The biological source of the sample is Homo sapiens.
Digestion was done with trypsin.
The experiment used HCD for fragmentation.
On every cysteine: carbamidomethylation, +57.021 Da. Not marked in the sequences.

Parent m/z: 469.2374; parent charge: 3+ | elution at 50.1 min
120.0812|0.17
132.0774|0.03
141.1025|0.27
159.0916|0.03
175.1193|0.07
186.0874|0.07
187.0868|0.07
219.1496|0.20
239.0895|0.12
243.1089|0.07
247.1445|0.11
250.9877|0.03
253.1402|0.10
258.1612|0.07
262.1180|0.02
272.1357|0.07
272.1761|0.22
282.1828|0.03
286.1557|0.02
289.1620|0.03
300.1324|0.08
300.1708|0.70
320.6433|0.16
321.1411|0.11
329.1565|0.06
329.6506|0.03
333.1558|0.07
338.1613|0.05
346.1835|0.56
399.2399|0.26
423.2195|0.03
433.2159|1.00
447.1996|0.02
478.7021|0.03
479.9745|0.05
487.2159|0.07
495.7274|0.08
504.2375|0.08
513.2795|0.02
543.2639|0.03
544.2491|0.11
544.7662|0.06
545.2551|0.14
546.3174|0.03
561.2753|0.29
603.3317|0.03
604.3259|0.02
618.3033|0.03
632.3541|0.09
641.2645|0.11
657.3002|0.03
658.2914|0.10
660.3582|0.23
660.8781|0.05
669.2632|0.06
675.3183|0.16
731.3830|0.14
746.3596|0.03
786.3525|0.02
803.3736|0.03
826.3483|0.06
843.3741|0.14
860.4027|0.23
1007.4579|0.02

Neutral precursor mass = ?
Evaluating 3 × (m/z − 1.00728) gives 1404.690 Da.

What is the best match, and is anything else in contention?
IWVFGGANQSGNR - 0.99

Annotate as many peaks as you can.
y1 = 175.1193, y2 = 289.1620, y3 = 346.1835, y4 = 433.2159, y5 = 561.2753, y6 = 675.3183, y6++ = 338.1613, y7 = 746.3596, y8 = 803.3736, y9 = 860.4027, y10 = 1007.4579, y10++ = 504.2375, b2 = 300.1708, b3 = 399.2399, b5 = 603.3317, b6 = 660.3582, b7 = 731.3830, y2-NH3 = 272.1357, y3-NH3 = 329.1565, y5-H2O = 543.2639, y5-NH3 = 544.2491, y6-H2O = 657.3002, y6-NH3 = 658.2914, y6-NH3++ = 329.6506, y8-NH3 = 786.3525, y9-NH3 = 843.3741, y10-NH3++ = 495.7274, y11-H2O++ = 544.7662, y11-NH3++ = 545.2551, a2 = 272.1761, a6 = 632.3541, int. AN = 186.0874, int. VF-CO = 219.1496, int. NQ = 243.1089, int. VF = 247.1445, int. WV-CO = 258.1612, int. FGG = 262.1180, int. WV = 286.1557, int. GGAN = 300.1324, int. FGGA = 333.1558, imm. F = 120.0812, imm. W = 159.0916

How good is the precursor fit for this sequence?
By calculation the m/z is 469.2372, which means an error of +0.4 ppm.

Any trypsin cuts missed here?
Missed cleavages: none.

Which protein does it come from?
Rab9 effector protein with kelch motifs (RABEPK, Q7Z6M1), residues 101 to 113.